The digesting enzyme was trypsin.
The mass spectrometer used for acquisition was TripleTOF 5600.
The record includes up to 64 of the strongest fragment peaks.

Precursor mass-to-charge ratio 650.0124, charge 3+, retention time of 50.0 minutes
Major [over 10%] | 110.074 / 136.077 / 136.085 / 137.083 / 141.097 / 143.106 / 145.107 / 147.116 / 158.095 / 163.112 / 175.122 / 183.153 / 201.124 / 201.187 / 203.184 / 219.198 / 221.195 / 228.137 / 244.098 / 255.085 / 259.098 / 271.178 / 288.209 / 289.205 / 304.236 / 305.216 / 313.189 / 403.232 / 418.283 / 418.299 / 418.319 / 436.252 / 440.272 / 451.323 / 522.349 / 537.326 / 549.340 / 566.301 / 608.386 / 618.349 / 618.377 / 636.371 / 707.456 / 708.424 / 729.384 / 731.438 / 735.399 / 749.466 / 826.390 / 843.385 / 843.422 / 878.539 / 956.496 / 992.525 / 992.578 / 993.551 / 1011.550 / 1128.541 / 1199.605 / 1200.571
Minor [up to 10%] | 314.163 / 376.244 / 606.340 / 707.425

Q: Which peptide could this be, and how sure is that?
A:
#1 (+304.21)-IMSIAGDINYYDIR (0.99)

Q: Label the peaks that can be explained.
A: {"288.209": "y(2)", "549.340": "b(2)", "636.371": "b(3)", "418.299": "b(1)", "618.349": "b(3)-H2O", "136.077": "Y immonium", "175.122": "y(1)", "305.216": "whole tag", "1128.541": "y(9)", "731.438": "b(4)-H2O", "843.385": "y(6)", "201.124": "int. SI", "608.386": "a(3)", "566.301": "y(4)", "992.525": "b(7)", "956.496": "y(7)", "271.178": "y(2)-NH3", "403.232": "y(3)", "826.390": "y(6)-NH3", "749.466": "b(4)", "158.095": "y(1)-NH3", "228.137": "int. IN"}

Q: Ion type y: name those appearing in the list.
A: y1, y2, y3, y4, y6, y7 and y9.